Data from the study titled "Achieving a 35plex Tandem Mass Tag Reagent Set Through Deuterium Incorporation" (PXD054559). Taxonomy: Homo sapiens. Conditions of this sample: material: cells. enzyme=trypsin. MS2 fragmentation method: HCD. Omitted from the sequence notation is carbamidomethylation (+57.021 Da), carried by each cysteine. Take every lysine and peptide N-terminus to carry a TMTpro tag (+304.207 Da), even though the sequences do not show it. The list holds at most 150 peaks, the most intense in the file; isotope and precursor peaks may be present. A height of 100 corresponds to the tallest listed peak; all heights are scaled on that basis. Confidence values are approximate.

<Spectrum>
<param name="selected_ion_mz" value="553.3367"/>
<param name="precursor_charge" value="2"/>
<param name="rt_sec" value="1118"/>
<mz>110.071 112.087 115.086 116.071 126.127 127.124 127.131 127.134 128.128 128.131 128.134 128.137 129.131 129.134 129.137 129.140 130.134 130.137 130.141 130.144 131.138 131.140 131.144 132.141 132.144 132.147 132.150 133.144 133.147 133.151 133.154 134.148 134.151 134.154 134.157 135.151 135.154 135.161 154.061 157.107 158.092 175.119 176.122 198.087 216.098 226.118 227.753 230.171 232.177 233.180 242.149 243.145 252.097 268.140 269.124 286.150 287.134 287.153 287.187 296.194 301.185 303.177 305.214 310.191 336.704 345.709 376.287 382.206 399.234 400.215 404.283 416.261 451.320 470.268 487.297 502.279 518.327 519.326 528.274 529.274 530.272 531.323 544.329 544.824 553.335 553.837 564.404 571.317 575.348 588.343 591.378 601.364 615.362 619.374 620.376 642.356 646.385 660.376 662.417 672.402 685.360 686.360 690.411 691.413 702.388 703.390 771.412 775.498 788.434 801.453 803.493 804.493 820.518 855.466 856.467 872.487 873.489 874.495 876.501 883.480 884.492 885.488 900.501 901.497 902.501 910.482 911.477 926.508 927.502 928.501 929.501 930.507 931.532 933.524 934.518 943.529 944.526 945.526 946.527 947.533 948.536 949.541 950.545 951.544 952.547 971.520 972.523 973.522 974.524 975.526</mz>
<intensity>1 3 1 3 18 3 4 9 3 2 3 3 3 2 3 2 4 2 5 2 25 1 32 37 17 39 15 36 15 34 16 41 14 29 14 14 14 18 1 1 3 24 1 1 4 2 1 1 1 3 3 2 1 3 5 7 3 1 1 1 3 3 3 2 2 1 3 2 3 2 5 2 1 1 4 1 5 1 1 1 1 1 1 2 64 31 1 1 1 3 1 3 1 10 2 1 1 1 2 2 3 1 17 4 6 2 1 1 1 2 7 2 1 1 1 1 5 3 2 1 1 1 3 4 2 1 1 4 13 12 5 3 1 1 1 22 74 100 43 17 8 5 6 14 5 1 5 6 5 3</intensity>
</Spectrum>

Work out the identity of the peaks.
y1 +R (175.12) | y2 +Q (303.18) | y3 +L (416.26) | y4 +A (487.30) | y5 +T (588.34) | y6 +N (702.39) | b1 +V (404.28) | b2 +N (518.33) | b3 +T (619.37) | b4 +A (690.41) | b5 +L (803.49) | y1-H2O (157.11) | y1-NH3 (158.09) | y2-NH3 (286.15) | y3-NH3 (399.23) | y4-NH3 (470.27) | y5-NH3 (571.32) | y6-NH3 (685.36) | b3-H2O (601.36) | b4-H2O (672.40) | a1 (376.29) | a3 (591.38) | a4 (662.42) | a5 (775.50) | prec-H2O^2 (544.33) | prec-NH3^2 (544.82) | prec^2 (553.34) | int. NTA-H2O (269.12) | int. NTA (287.13) | immonium R-NH3 (112.09) | tag ion (305.21) | reporter ion (126.13) | reporter ion (127.12) | reporter ion (127.13) | reporter ion (127.13) | reporter ion (128.13) | reporter ion (128.13) | reporter ion (128.13) | reporter ion (128.14) | reporter ion (129.13) | reporter ion (129.13) | reporter ion (129.14) | reporter ion (129.14) | reporter ion (130.13) | reporter ion (130.14) | reporter ion (130.14) | reporter ion (130.14) | reporter ion (131.14) | reporter ion (131.14) | reporter ion (131.14) | reporter ion (132.14) | reporter ion (132.14) | reporter ion (132.15) | reporter ion (132.15) | reporter ion (133.14) | reporter ion (133.15) | reporter ion (133.15) | reporter ion (133.15) | reporter ion (134.15) | reporter ion (134.15) | reporter ion (134.15) | reporter ion (134.16) | reporter ion (135.15) | reporter ion (135.15) | reporter ion (135.16) | y1+i (176.12) | y2-NH3+i (287.15) | b2+i (519.33) | prec^2+i (553.84) | b3+i (620.38) | y6-NH3+i (686.36) | b4+i (691.41) | y6+i (703.39) | b5+i (804.49)

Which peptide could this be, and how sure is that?
VNTALQR (firm)

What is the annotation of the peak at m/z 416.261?
Peak at m/z 416.261, assigned y3: the last 3 residues (LQR), charge 1+.

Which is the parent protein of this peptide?
Protein ITPRID2 (ITPRID2, P28290), residues 691 to 697.

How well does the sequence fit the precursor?
Theoretical m/z 553.3361; mass error +1.1 ppm.